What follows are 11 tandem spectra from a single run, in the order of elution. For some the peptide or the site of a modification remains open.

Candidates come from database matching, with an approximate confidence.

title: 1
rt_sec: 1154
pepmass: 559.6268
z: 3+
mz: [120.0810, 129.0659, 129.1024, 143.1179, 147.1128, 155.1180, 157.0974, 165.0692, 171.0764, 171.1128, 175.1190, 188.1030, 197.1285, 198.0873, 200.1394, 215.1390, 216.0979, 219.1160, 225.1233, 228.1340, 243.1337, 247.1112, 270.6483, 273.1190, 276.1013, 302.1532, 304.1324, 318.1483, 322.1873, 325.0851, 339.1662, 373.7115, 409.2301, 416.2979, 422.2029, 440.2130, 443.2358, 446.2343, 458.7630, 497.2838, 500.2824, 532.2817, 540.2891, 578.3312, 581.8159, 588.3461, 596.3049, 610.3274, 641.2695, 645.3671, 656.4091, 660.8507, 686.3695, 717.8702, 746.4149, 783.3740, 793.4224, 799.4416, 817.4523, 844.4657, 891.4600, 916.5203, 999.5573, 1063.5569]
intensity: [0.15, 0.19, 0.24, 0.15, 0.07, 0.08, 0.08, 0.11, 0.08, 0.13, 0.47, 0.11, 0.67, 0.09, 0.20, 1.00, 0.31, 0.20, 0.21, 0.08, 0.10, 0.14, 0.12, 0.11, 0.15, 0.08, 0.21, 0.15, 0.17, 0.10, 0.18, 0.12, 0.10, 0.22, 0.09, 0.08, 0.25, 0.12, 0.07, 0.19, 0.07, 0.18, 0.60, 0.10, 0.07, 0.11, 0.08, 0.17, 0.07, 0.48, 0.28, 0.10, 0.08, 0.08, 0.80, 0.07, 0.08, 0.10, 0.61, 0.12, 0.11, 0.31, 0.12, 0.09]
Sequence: EINTGVM[+15.9949]VATGGDLKR, 0.99
Fragment assignments:
internal GV-28: 129.1024
internal GV: 157.0974
y1: 175.1190
internal NT-28: 188.1030
internal NT-18: 198.0873
y3-17^2: 200.1394
a2: 215.1390
internal NT: 216.0979
internal VM[+15.9949]-28: 219.1160
b2-18: 225.1233
internal IN: 228.1340
b2: 243.1337
internal VM[+15.9949]: 247.1112
internal NTG: 273.1190
internal GVM[+15.9949]: 304.1324
b3-18: 339.1662
y7^2: 373.7115
y8^2: 409.2301
y3: 416.2979
b4-18: 440.2130
y9^2: 458.7630
y10-64^2: 500.2824
y10^2: 532.2817
y12-64^2: 578.3312
y11^2: 581.8159
y5: 588.3461
b6-18: 596.3049
y12^2: 610.3274
y6: 645.3671
y13^2: 660.8507
y14^2: 717.8702
y7: 746.4149
y8-18: 799.4416
y8: 817.4523
y9: 916.5203
y10-64: 999.5573
y10: 1063.5569
Probable second peptide in the scan: VAM[+15.9949]VYGQMNEPPGNR (3+, m/z 560.26): b2 171.1128, b3 318.1483, y4 443.2358, y5 540.2891, y7 783.3740

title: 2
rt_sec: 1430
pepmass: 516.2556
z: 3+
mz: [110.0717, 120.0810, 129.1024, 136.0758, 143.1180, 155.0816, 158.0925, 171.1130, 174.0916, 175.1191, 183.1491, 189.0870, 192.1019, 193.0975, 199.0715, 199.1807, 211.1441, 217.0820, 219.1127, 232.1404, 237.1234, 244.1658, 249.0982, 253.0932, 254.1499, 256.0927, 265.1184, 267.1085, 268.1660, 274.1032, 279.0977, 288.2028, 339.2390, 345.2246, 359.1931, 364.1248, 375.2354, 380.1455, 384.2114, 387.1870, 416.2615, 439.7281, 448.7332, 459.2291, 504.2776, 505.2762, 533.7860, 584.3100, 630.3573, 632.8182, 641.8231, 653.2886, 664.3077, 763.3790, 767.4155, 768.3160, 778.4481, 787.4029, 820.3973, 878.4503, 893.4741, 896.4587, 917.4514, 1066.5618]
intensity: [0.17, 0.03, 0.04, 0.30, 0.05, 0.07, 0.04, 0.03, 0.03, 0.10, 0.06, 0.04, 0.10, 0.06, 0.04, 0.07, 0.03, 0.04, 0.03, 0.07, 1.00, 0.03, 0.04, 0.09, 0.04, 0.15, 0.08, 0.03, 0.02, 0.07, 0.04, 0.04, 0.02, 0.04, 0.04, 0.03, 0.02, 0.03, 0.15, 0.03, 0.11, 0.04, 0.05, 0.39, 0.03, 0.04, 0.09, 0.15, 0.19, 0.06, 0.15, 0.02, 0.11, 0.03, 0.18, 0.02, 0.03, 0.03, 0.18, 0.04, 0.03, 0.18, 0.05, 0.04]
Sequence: TYDTGIEHDVALGR, 0.99
Fragment assignments:
imm H: 110.0717
imm Y: 136.0758
internal GI-28: 143.1180
y1-17: 158.0925
internal GI: 171.1130
y1: 175.1191
internal DT-28: 189.0870
internal DT-18: 199.0715
internal DT: 217.0820
y2: 232.1404
a2: 237.1234
internal EH-18: 249.0982
internal HD: 253.0932
internal DTG-18: 256.0927
b2: 265.1184
internal EH: 267.1085
internal DTG: 274.1032
internal YD: 279.0977
y3: 345.2246
b3: 380.1455
y7^2: 384.2114
internal DTGI: 387.1870
y4: 416.2615
y8-18^2: 439.7281
y8^2: 448.7332
y9^2: 505.2762
y10^2: 533.7860
y11^2: 584.3100
y6: 630.3573
y12-18^2: 632.8182
y12^2: 641.8231
y7: 767.4155
y8-18: 878.4503
y8: 896.4587
y10: 1066.5618
Probable second peptide in the scan: LPGVC[+57.0215]ELSR (2+, m/z 515.77): b2 211.1441, b3 268.1660, y3 375.2354, y4 504.2776, y5 664.3077, y6 763.3790, y7 820.3973, y8 917.4514

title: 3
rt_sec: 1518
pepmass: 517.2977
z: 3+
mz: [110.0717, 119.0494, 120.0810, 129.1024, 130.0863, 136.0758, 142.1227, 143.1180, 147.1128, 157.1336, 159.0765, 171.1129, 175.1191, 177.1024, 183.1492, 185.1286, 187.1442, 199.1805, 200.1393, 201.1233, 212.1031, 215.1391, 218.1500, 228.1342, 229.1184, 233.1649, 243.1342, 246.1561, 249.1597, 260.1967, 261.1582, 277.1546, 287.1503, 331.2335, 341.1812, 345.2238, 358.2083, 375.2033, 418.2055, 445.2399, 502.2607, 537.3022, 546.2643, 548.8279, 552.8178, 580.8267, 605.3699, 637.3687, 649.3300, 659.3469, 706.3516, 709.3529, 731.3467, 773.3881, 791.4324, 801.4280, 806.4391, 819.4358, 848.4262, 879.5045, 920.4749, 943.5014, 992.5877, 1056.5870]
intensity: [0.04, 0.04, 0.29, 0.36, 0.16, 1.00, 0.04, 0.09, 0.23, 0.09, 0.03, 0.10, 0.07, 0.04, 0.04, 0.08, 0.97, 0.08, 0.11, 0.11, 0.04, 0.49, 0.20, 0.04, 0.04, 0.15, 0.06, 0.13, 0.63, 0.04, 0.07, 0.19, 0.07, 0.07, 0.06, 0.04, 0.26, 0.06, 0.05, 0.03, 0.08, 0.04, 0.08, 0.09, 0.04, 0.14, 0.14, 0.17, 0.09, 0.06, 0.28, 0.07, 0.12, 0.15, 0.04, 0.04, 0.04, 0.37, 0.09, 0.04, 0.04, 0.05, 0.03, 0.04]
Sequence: YLLGTSM[+15.9949]ARPIIAK, 0.90
Fragment assignments:
y1-18: 129.1024
y1-17: 130.0863
imm Y: 136.0758
y1: 147.1128
y2-18: 200.1393
y2-17: 201.1233
y2: 218.1500
a2: 249.1597
b2: 277.1546
y3: 331.2335
y11-64^2: 548.8279
y11^2: 580.8267
y12-64^2: 605.3699
y12^2: 637.3687

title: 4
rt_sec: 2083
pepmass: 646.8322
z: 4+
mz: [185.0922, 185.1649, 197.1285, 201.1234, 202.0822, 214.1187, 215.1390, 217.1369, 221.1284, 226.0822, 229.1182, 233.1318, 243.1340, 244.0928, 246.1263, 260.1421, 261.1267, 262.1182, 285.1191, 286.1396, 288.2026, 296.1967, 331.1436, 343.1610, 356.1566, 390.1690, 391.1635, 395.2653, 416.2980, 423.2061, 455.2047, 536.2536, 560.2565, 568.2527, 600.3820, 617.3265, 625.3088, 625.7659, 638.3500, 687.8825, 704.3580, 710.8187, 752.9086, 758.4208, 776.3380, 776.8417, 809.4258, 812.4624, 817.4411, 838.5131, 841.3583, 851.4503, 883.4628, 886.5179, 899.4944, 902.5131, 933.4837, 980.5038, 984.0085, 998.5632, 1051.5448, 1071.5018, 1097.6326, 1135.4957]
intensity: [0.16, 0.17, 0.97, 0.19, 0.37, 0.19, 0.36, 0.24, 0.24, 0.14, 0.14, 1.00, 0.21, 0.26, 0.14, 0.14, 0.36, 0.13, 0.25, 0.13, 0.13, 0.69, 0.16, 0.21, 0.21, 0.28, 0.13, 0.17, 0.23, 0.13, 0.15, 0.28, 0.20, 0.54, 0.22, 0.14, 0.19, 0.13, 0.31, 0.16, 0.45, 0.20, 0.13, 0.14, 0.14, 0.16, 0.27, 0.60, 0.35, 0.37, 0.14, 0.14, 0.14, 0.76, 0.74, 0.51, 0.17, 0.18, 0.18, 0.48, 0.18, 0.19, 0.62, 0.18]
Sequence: NSTAMLTTFNEVNMKPIM[+15.9949]ELRK, 0.45; NSTAMLTTFNEVNM[+15.9949]KPIMELRK, 0.45
Fragment assignments under the best match:
b2: 202.0822
b3-18: 285.1191
b4-18: 356.1566
y3: 416.2980
y10^2: 638.3500
y11^2: 687.8825
y13^2: 809.4258
y7-64: 838.5131
y7: 902.5131
y15^2: 933.4837
y16^2: 984.0085

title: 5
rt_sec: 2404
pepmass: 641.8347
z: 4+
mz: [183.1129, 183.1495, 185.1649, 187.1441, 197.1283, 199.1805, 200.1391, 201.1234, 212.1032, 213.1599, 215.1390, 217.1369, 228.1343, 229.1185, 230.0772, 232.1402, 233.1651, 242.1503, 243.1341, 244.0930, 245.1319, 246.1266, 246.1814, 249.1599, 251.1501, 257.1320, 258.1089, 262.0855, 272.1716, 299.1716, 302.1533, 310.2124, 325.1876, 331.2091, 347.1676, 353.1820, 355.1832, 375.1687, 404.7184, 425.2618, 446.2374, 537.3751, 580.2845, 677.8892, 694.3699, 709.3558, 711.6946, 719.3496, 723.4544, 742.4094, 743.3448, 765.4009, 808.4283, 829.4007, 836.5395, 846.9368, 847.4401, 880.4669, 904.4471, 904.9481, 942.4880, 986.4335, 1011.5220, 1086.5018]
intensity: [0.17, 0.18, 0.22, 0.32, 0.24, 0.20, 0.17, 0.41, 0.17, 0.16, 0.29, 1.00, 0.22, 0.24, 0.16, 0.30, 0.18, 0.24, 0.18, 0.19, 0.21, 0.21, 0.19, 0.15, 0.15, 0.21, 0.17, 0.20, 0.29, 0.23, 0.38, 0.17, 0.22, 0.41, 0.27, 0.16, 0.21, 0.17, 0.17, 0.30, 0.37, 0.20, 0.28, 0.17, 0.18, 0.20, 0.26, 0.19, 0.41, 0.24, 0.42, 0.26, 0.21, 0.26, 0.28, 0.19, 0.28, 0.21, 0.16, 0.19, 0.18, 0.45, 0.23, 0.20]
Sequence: AVMLQTLDGLWKEHLAAM[+15.9949]DHLR, 0.90
Fragment assignments:
b3: 302.1533
y3: 425.2618
y11^3: 446.2374
y7-64: 765.4009
y7: 829.4007
y14^2: 846.9368
y14^2+i: 847.4401
y15^2: 904.4471
y15^2+i: 904.9481
y8: 942.4880
y17^2: 1011.5220
Probable second peptide in the scan: KPVLVWIVNEYNYQR (3+, m/z 641.02): b5 537.3751, y4 580.2845, b6 723.4544, y5 743.3448, b7 836.5395, y7 986.4335

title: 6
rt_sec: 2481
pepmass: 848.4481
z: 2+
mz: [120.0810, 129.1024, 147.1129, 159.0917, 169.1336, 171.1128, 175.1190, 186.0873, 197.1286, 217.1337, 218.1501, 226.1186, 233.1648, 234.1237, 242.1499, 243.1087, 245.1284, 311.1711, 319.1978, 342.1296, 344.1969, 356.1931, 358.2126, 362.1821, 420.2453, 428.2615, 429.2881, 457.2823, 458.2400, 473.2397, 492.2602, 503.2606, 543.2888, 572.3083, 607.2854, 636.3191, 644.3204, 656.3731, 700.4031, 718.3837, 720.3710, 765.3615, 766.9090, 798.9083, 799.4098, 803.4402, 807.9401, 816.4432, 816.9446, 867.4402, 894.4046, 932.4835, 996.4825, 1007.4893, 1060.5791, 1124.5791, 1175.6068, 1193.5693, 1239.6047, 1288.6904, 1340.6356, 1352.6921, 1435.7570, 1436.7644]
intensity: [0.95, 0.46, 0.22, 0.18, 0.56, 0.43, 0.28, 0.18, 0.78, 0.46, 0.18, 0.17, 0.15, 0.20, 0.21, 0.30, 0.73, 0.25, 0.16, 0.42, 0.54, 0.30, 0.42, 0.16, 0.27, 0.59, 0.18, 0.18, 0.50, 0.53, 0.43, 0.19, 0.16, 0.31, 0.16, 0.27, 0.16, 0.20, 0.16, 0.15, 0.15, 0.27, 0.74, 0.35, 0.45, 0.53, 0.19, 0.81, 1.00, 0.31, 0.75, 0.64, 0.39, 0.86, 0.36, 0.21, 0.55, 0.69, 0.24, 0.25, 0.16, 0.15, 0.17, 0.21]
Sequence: VPFLDKEFIDVAM[+15.9949]R, 0.90
Fragment assignments:
imm F: 120.0810
a2: 169.1336
y1: 175.1190
b2: 197.1286
b3: 344.1969
internal PFL: 358.2126
y4-64: 428.2615
a4: 429.2881
b4: 457.2823
internal PFLD: 473.2397
y4: 492.2602
y5-64: 543.2888
b5: 572.3083
y5: 607.2854
y6-64: 656.3731
b6: 700.4031
y6: 720.3710
y13-64^2: 766.9090
y13^2: 798.9083
y13^2+i: 799.4098
y7-64: 803.4402
p-64^2: 816.4432
p-64^2+i: 816.9446
y7: 867.4402
y8-64: 932.4835
y8: 996.4825
y9-64: 1060.5791
y9: 1124.5791
y10-64: 1175.6068
y10: 1239.6047
y11-64: 1288.6904
y11: 1352.6921
y12-64: 1435.7570
y12-64+i: 1436.7644
Probable second peptide in the scan: LGANFWIEETDTTAK (2+, m/z 848.42): y1 147.1129, b2 171.1128, y2 218.1501, b3 242.1499, y3 319.1978, b4 356.1931, y4 420.2453, b5 503.2606, y6 636.3191, y7 765.3615, y8 894.4046, y9 1007.4893, y10 1193.5693, y11 1340.6356

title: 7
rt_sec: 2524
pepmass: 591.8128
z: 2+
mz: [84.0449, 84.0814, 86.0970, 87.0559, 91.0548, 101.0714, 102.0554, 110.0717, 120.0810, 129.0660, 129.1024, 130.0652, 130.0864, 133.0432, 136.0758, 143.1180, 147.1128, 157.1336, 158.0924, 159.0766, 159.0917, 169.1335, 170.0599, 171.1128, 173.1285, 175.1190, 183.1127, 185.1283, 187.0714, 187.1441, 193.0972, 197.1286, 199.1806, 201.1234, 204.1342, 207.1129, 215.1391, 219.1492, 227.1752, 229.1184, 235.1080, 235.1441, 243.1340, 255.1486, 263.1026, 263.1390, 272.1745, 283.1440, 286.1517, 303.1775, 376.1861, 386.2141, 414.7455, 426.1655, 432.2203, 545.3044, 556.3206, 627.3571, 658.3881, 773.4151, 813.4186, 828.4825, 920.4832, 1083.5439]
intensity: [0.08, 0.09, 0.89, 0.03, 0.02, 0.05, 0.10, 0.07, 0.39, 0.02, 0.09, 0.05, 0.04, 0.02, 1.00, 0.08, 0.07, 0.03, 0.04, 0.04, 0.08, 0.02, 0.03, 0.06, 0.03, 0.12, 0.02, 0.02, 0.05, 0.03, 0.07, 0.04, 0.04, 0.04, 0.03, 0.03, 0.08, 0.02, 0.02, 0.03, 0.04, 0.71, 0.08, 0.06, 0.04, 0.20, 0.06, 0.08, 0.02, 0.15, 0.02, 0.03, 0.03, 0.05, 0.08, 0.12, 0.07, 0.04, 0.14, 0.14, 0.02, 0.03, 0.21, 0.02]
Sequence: VYFDLLEQR, 0.99
Fragment assignments:
imm E-18: 84.0449
imm L/I: 86.0970
imm Q: 101.0714
imm E: 102.0554
imm F: 120.0810
imm Y: 136.0758
y1-17: 158.0924
y1: 175.1190
internal LL-28: 199.1806
internal DL-28: 201.1234
internal LE-28: 215.1391
internal LL: 227.1752
internal DL: 229.1184
internal FD-28: 235.1080
a2: 235.1441
internal LE: 243.1340
internal FD: 263.1026
b2: 263.1390
y2-17: 286.1517
y2: 303.1775
internal FDL: 376.1861
internal YFD: 426.1655
y3: 432.2203
y4: 545.3044
y5: 658.3881
y6: 773.4151
y7: 920.4832
y8: 1083.5439

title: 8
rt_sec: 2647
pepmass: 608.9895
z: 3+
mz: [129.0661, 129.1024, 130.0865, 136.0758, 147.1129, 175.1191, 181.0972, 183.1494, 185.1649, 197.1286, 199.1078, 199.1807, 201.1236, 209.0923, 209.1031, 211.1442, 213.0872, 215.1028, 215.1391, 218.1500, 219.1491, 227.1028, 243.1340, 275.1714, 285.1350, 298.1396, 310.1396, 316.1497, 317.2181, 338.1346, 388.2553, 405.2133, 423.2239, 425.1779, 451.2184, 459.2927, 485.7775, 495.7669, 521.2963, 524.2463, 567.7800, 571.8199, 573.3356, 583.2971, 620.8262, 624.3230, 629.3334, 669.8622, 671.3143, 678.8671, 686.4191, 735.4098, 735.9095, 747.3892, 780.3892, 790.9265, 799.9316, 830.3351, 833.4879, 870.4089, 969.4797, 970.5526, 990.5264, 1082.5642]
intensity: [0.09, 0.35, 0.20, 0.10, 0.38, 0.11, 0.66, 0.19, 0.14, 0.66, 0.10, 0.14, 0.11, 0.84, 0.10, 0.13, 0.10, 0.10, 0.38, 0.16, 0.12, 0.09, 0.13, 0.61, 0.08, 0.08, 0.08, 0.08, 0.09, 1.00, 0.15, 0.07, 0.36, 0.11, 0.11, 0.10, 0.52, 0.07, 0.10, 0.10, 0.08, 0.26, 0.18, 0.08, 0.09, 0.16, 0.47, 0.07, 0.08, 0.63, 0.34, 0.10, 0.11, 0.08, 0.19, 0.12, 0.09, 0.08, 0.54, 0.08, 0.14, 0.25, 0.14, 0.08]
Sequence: EPEIVDTAHFLNAIGAK, 0.99
Fragment assignments:
internal GA: 129.0661
y1-18: 129.1024
y1-17: 130.0865
y1: 147.1129
a2: 199.1078
y2-17: 201.1236
b2-18: 209.0923
internal AH: 209.1031
internal VD: 215.1028
internal EI-28: 215.1391
y2: 218.1500
b2: 227.1028
internal EI: 243.1340
y3: 275.1714
internal HF: 285.1350
internal VDT-18: 298.1396
internal VDT: 316.1497
b3-18: 338.1346
y4: 388.2553
internal DTAH: 425.1779
b4-18: 451.2184
y5: 459.2927
y9^2: 485.7775
y10^2: 521.2963
y11^2: 571.8199
y6: 573.3356
y12-17^2: 620.8262
y12^2: 629.3334
y13-18^2: 669.8622
y13^2: 678.8671
y7: 686.4191
y14^2: 735.4098
y14^2+i: 735.9095
y15-18^2: 790.9265
y15^2: 799.9316
y8: 833.4879
y9: 970.5526

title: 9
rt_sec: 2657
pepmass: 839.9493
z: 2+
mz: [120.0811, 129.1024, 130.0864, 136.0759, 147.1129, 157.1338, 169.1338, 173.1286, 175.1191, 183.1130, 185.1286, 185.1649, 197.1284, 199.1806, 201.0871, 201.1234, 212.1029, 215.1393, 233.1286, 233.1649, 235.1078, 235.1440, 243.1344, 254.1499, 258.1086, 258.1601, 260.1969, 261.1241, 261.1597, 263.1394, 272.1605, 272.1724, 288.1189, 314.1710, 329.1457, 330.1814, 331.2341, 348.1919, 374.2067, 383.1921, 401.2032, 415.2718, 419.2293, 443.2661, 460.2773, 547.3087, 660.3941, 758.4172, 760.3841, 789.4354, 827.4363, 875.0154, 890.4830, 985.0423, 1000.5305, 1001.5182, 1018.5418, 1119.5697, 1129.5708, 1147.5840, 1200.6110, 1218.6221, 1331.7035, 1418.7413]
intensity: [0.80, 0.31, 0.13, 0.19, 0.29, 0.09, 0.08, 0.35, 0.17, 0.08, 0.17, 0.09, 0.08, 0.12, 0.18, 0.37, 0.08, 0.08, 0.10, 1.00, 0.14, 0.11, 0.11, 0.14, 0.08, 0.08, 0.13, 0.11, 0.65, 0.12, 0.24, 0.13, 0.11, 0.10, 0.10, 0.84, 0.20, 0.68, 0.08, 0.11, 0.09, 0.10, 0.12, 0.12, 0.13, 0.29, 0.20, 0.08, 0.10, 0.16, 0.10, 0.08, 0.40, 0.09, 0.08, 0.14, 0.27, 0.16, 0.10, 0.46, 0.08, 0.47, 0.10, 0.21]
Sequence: LFSLAEQTELSEAIK, 0.99
Fragment assignments:
imm F: 120.0811
y1-18: 129.1024
y1-17: 130.0864
y1: 147.1129
internal LA-28: 157.1338
internal SL-28: 173.1286
internal SL-18: 183.1130
internal LA: 185.1286
internal AE: 201.0871
internal SL: 201.1234
internal EL-28: 215.1393
a2: 233.1649
internal FS: 235.1078
internal EL: 243.1344
internal SLA-18: 254.1499
internal EQ: 258.1086
y2: 260.1969
b2: 261.1597
internal SLA: 272.1605
internal SEA: 288.1189
internal LAE: 314.1710
internal AEQ: 329.1457
b3-18: 330.1814
y3: 331.2341
b3: 348.1919
internal SLAE: 401.2032
internal FSLA: 419.2293
b4-18: 443.2661
y4: 460.2773
y5: 547.3087
y6: 660.3941
y7: 789.4354
y8: 890.4830
y9-18: 1000.5305
y9-17: 1001.5182
y9: 1018.5418
y10-18: 1129.5708
y10: 1147.5840
y11-18: 1200.6110
y11: 1218.6221
y12: 1331.7035
y13: 1418.7413

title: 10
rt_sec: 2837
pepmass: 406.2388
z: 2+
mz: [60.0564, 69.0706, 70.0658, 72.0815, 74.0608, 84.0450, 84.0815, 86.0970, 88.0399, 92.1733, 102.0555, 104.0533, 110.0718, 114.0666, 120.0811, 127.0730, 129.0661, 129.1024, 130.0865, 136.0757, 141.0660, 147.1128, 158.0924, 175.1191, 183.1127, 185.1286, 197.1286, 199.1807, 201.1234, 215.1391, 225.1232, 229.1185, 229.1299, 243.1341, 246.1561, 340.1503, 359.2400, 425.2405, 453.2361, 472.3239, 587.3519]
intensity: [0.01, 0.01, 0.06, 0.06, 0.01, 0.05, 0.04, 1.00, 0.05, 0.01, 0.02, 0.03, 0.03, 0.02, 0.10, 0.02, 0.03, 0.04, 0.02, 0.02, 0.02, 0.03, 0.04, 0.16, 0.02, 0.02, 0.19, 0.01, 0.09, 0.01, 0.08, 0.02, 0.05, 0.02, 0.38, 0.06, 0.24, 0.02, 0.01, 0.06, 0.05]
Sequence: [-17.0265]-QLDLIAR, 0.65; [-17.0265]-QLDILAR, 0.35
Fragment assignments under the best match:
a1: 84.0450
imm L/I: 86.0970
imm D: 88.0399
y1-17: 158.0924
y1: 175.1191
internal IA: 185.1286
a2: 197.1286
internal LD-28: 201.1234
b2: 225.1232
internal LD: 229.1185
y2-17: 229.1299
y2: 246.1561
b3: 340.1503
y3: 359.2400
a4: 425.2405
b4: 453.2361
y4: 472.3239
y5: 587.3519

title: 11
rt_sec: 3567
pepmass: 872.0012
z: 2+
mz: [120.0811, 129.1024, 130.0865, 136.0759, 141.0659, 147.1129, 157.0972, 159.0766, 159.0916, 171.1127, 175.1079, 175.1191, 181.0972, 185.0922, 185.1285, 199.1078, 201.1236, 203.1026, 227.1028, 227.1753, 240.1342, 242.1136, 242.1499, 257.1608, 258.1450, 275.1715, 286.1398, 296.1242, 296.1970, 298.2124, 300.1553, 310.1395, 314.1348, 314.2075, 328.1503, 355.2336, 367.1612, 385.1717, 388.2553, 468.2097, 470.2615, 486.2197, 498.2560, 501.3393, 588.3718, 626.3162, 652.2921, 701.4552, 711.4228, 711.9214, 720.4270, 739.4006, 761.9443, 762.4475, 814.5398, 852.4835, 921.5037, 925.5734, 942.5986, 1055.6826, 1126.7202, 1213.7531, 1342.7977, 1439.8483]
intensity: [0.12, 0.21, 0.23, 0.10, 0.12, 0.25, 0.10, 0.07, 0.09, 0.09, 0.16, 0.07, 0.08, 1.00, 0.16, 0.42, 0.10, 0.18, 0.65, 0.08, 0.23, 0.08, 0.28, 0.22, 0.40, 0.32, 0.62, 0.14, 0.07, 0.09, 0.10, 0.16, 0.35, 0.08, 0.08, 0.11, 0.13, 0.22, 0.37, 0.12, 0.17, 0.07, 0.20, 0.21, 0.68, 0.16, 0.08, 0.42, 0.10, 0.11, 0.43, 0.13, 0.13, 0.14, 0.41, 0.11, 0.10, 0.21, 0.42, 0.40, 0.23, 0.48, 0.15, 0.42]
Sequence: TTTPESALQLLSLLQK, 0.99
Fragment assignments:
y1-18: 129.1024
y1-17: 130.0865
internal SA-18: 141.0659
y1: 147.1129
internal SA: 159.0766
internal TP-28: 171.1127
a2: 175.1079
internal TP-18: 181.0972
b2-18: 185.0922
internal AL: 185.1285
internal TP: 199.1078
internal LS: 201.1236
b2: 203.1026
internal PE: 227.1028
internal LL: 227.1753
internal LQ: 242.1499
y2-18: 257.1608
y2-17: 258.1450
y2: 275.1715
b3-18: 286.1398
internal PES-18: 296.1242
internal LLS-18: 296.1970
internal TTP: 300.1553
internal TPE-18: 310.1395
internal PES: 314.1348
internal LLS: 314.2075
internal TPE: 328.1503
internal LQL: 355.2336
internal PESA: 385.1717
y3: 388.2553
internal PESAL: 498.2560
y4: 501.3393
y5: 588.3718
internal PESALQ: 626.3162
y6: 701.4552
y13-18^2: 711.4228
y13-18^2+i: 711.9214
y13^2: 720.4270
y14-18^2: 761.9443
y14-18^2+i: 762.4475
y7: 814.5398
y8-17: 925.5734
y8: 942.5986
y9: 1055.6826
y10: 1126.7202
y11: 1213.7531
y12: 1342.7977
y13: 1439.8483

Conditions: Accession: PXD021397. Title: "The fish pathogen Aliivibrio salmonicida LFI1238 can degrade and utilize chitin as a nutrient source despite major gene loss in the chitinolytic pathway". The sample was obtained from Aliivibrio salmonicida LFI1238. The sample: strain: LFI1238; medium: minimal medium with 1% beta-chitin as sole carbon source; time: mid-exponential phase. Cleavage enzyme: trypsin. The fragmentation method was HCD, and the measurements were made on Q Exactive.